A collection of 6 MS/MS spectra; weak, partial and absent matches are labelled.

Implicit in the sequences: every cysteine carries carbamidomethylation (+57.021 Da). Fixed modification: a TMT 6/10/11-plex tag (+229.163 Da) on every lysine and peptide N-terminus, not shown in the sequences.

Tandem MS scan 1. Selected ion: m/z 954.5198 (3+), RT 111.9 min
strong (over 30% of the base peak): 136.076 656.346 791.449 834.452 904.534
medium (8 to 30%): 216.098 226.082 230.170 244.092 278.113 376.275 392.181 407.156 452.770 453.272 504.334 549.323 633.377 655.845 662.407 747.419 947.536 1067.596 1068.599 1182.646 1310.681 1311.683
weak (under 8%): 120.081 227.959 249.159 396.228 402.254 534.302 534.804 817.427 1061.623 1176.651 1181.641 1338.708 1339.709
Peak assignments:
Imm-F	120.081
Imm-Y	136.076
int NE-28	216.098
int NE-18	226.082
tag ion	230.170
int NE	244.092
int YN	278.113
y1	376.275
int LYD	392.181
b2	402.254
int YNE	407.156
y2	504.334
b3	549.323
y3	633.377
b4	662.407
y4	747.419
b5	791.449
y5-17	817.427
y5	834.452
b6	904.534
y6	947.536
b7	1067.596
b7 13C	1068.599
b8	1181.641
b8 13C	1182.646
b9	1310.681
b9 13C	1311.683
y9	1338.708
y9 13C	1339.709
Assignment: ATFLEIYNEVLYDLLSNEQK selected as M+1, 99%
Explained intensity: 84%; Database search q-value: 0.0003

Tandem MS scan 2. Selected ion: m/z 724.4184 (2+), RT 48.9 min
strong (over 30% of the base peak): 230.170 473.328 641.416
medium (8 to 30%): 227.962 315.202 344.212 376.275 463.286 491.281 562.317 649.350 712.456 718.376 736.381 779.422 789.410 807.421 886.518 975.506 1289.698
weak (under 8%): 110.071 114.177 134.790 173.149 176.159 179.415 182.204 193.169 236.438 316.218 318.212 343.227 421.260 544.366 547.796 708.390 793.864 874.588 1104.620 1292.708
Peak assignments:
tag ion	230.170
a1	316.218
b1	344.212
y1	376.275
a2	463.286
y2	473.328
b2	491.281
y3	544.366
b3	562.317
y4	641.416
b4	649.350
a5	708.390
y5	712.456
b5-18	718.376
b5	736.381
a6	779.422
b6-18	789.410
b6	807.421
y7	886.518
b8	975.506
y9	1104.620
Assignment: NFASSAPAPK, 99%
Mass error: -1.0 ppm; Explained intensity: 78%; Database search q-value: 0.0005

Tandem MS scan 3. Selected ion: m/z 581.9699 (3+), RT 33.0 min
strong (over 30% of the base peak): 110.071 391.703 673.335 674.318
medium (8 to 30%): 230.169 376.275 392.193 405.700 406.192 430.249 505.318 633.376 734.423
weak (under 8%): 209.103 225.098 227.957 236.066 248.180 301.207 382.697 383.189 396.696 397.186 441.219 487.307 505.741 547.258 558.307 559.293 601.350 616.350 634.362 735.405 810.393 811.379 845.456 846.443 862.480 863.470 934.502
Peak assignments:
Imm-H	110.071
int HA	209.103
tag ion	230.169
b1	301.207
y1	376.275
b5-18^2+	396.696
b5-17^2+	397.186
b5^2+	405.700
b2	430.249
b6^2+	441.219
y2-18	487.307
y2	505.318
b7^2+	505.741
b8-18^2+	547.258
b3	558.307
y3-17	616.350
y3	633.376
b4	673.335
y4	734.423
b5	810.393
y5-18	845.456
y5-17	846.443
y5	863.470
y6	934.502
Assignment: AEQDHAQ[Deamidated]TQEK, 95%
Mass error: +2.2 ppm; Explained intensity: 67%; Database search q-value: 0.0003

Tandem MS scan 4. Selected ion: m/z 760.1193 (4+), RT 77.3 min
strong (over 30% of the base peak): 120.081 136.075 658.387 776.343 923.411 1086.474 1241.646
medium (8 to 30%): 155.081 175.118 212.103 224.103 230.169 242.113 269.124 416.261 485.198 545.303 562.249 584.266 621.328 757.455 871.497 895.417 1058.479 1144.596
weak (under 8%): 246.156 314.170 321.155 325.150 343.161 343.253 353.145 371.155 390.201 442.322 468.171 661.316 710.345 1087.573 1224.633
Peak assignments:
Imm-F	120.081
Imm-Y	136.075
int GP	155.081
y1	175.118
int PN	212.103
int GPS-18	224.103
tag ion	230.169
int GPS	242.113
y2	246.156
int PNG	269.124
int IEA	314.170
int ENV-18	325.150
int ENV	343.161
int PGSE	371.155
b1	390.201
y4	416.261
int PGSEN	485.198
y5	545.303
b3	562.249
int PGSENV	584.266
y12^2+	621.328
y6	658.387
b4	661.316
y7	757.455
b5	776.343
y8	871.497
a6	895.417
b6	923.411
a7	1058.479
b7	1086.474
y10	1087.573
y11	1144.596
y12	1241.646
Assignment: CGDVDFYPNGPSTGVPGSENVIEAVAR selected as M+1, 80%; CGDVDFYPN[Deamidated]GPSTGVPGSENVIEAVAR, 15%
Deamidation and a 13C precursor both add about 1 Da.

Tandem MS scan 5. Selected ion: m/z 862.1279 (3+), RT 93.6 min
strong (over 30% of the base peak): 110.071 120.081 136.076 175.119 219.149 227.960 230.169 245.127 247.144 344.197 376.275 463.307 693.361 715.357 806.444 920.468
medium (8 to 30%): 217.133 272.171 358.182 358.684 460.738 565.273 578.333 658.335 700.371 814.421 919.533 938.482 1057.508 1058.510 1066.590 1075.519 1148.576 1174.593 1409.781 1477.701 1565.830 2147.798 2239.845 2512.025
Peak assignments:
Imm-F	120.081
tag ion	230.169
int VPF	344.197
y1	376.275
y2	463.307
y3	578.333
b4	658.335
y4	693.361
b5	715.357
y5	806.444
b6	814.421
y6	919.533
b9-18	1057.508
b9-18 13C	1058.510
y7	1066.590
b9	1075.519
b10	1174.593
y10	1409.781
Assignment: DQGQGVSSSVPFVFILDDSK selected as M+1, 99%
Explained intensity: 49%; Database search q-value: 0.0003

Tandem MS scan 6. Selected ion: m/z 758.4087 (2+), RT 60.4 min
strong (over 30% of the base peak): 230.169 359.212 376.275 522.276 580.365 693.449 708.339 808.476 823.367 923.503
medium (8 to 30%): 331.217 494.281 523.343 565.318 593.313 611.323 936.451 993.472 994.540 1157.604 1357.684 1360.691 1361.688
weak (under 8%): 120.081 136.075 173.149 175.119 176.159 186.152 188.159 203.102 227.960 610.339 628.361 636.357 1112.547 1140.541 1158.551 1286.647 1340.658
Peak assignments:
Imm-F	120.081
Imm-Y	136.075
tag ion	230.169
a1	331.217
b1	359.212
y1	376.275
a2	494.281
b2	522.276
y2	523.343
a3	565.318
y3	580.365
b3	593.313
y4	693.449
b4	708.339
y5	808.476
b5	823.367
y6	923.503
b6	936.451
b7	993.472
y7	994.540
a8	1112.547
b8	1140.541
y8	1157.604
Assignment: EYAN[Deamidated]DIGFK, 99%
Mass error: +0.4 ppm; Explained intensity: 84%; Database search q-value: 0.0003

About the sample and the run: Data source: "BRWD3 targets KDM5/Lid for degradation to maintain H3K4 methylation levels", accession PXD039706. Sample species: Drosophila melanogaster. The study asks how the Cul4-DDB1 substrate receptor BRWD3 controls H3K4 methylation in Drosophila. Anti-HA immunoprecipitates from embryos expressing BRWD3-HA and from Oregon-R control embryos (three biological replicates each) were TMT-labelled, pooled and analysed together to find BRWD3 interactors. Sample conditions: material: embryos; time: 18-24 h after egg laying; extract: anti-HA immunoprecipitation; mixed conditions: BRWD3-HA IP and Oregon-R control IP, 3 replicates each. The peptides result from digestion with trypsin. Note that the data were acquired on Orbitrap Fusion with HCD fragmentation.